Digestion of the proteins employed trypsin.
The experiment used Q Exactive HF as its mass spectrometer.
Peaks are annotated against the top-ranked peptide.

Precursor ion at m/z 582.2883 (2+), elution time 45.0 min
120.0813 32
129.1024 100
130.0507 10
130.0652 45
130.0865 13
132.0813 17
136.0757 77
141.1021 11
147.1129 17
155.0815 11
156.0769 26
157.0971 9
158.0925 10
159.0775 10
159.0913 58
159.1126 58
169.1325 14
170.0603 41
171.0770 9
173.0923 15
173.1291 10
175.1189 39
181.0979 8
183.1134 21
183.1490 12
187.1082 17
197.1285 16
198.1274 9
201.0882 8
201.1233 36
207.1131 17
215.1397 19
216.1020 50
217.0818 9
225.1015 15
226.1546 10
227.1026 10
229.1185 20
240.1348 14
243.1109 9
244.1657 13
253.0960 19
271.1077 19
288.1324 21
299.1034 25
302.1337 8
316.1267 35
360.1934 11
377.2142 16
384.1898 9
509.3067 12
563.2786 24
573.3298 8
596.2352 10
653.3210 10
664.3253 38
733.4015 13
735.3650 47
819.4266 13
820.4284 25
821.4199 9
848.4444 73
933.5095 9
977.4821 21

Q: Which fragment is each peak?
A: 175.12 (y1 +R); 377.21 (y3 +TT); 563.28 (y5 +GE); 664.33 (y6 +T); 735.37 (y7 +A); 848.44 (y8 +L); 977.48 (y9 +E); 316.13 (b2 +WE); 158.09 (y1-17); 288.13 (a2); 159.09 (imm W)

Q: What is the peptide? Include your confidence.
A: WELATGETTR
Match confidence: 0.99
Other candidates: nothing close